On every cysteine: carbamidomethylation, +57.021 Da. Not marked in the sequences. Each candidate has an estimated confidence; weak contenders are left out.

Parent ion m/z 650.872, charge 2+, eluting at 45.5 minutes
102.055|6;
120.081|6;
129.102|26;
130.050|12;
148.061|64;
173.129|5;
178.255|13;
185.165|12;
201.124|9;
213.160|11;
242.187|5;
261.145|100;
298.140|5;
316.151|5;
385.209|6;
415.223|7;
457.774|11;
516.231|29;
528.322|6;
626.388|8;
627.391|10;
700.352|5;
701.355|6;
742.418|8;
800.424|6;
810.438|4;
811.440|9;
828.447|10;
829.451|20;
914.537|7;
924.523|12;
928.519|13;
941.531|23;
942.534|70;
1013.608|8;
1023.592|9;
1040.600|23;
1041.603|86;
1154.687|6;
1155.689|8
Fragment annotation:
148.06 → y1 +E
261.15 → y2 +I
242.19 → b2 +LK
626.39 → b6
828.45 → b8 +DS
941.53 → b9 +L
1040.60 → b10 +V
130.05 → y1-18
810.44 → b8-18
298.14 → internal DSL-18
316.15 → internal DSL
385.21 → internal GLDV
415.22 → internal VDSL
102.06 → E immonium
Proposed sequence: LKGLDVDSLVIE
Certainty: near certain, 99%
Modified residues: none
Formula: C58H101N13O20
Bond coverage: 6 of 11
Protein match: Large ribosomal subunit protein uL22 (RPL17, P18621)
Residues: 104-115
Organism: Homo sapiens

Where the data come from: The sample originates from Homo sapiens. Recorded for this sample: material: cell lysate affinity pull-down; extract: anti-HA pull-down. The enzyme used for digestion was Glu-C. The spectra come from Orbitrap Fusion Lumos, and fragmentation was by HCD.